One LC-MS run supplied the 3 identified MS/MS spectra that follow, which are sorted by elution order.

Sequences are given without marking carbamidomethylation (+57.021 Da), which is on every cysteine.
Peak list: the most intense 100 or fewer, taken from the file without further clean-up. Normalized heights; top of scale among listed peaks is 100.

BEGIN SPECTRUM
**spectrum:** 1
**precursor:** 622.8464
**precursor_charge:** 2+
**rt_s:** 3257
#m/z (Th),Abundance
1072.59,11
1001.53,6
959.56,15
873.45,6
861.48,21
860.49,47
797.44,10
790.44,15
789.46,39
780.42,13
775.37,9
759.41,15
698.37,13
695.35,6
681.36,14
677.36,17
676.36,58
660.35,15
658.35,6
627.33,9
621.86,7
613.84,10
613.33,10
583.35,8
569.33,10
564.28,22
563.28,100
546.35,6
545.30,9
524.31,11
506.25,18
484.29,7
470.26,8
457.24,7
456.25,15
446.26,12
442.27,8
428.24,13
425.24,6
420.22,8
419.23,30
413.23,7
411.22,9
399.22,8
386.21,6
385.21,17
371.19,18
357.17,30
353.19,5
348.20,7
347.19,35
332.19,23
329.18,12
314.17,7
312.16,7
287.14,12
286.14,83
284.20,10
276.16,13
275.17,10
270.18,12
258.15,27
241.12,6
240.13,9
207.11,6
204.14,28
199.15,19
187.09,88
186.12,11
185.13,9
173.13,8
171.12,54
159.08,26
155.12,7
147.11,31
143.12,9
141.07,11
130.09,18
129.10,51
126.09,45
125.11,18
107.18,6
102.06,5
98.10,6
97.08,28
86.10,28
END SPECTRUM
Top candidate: GEVVALIGSSGAGK
Assignment confidence: 99%
Other possibilities: none
Theoretical neutral mass: 1243.6772 Da
Cleavages seen: 11 of 13
Source protein: Amino acid ABC transporter, ATP-binding protein (SP_1460, A0A0H2UQM8)
Residues whose order the peaks leave open: G1-V3
Assigned peaks:
147.11: y1
204.14: y2
275.17: y3
332.19: y4
419.23: y5
506.25: y6
563.28: y7
676.36: y8
789.46: y9
860.49: y10
959.56: y11
286.14: b3
385.21: b4
456.25: b5
569.33: b6
129.10: y1-H2O
130.09: y1-NH3
186.12: y2-H2O
658.35: y8-H2O
159.08: a2
613.84: precursor-H2O++
185.13: internal AL
399.22: internal EVVA
86.10: immonium L/I
102.06: immonium E
287.14: b3 M+1
386.21: b4 M+1
564.28: y7 M+1
677.36: y8 M+1

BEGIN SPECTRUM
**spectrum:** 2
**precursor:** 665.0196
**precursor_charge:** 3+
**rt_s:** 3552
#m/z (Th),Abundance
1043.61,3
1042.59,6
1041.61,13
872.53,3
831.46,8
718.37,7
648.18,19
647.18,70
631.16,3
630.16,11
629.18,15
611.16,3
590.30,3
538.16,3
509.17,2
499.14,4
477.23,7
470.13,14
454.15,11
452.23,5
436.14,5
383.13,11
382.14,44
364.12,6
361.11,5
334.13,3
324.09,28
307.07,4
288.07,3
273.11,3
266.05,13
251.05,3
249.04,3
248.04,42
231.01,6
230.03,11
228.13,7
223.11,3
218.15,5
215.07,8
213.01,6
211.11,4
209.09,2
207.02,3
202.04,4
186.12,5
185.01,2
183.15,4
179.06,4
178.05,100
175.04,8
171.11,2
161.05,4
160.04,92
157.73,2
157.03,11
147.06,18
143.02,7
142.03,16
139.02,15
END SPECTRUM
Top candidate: VQSYM(+15.99)AAGKPIIGAISGDAK
Assignment confidence: 90%
Other possibilities: none
Theoretical neutral mass: 1992.0350 Da
Cleavages seen: 6 of 19
Source protein: Capsular polysaccharide biosynthesis protein Cps4F (cps4F, A0A0H2UNL7)
Residues whose order the peaks leave open: V1-Q2, S3-K9, P10-I11, G13-I15, S16-D18, A19-K20
Assigned peaks:
218.15: y2
477.23: y5
718.37: y8
831.46: y9
1041.61: y11
228.13: b2
211.11: b2-NH3

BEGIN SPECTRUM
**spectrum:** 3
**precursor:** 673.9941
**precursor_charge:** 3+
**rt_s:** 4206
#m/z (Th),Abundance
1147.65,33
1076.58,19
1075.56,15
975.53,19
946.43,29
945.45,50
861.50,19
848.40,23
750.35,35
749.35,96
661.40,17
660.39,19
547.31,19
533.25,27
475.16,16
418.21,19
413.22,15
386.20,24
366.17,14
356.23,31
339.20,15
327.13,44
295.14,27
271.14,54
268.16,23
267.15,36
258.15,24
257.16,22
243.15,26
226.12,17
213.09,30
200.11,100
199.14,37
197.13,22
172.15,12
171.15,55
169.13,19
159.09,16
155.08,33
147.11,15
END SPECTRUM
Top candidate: AGAAIFFAPDNPVSEEEQK
Assignment confidence: 90%
Other possibilities: none
Theoretical neutral mass: 2018.9585 Da
Cleavages seen: 7 of 18
Source protein: endopeptidase La (SP_1967, A0A0H2URQ4)
Residues whose order the peaks leave open: A1-G2, I5-N11, S14-E15, E16-Q18
Assigned peaks:
147.11: y1
533.25: y4
749.35: y6
848.40: y7
945.45: y8
946.43: y17++
271.14: b4
257.16: y2-H2O
258.15: y2-NH3
386.20: y3-H2O
243.15: a4
327.13: internal PDN
475.16: internal SEEE
750.35: y6 M+1

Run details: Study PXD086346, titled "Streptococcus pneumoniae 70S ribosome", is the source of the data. The sample comes from Streptococcus pneumoniae TIGR4. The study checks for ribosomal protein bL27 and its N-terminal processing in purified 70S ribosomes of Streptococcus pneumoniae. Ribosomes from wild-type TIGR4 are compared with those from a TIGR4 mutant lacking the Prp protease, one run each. The sample: strain: TIGR4; material: purified 70S ribosome; genotype: wild type; extract: in-gel trypsin digest, three gel slices. Proteolytic enzyme: trypsin. The experiment used Q Exactive HF as its mass spectrometer.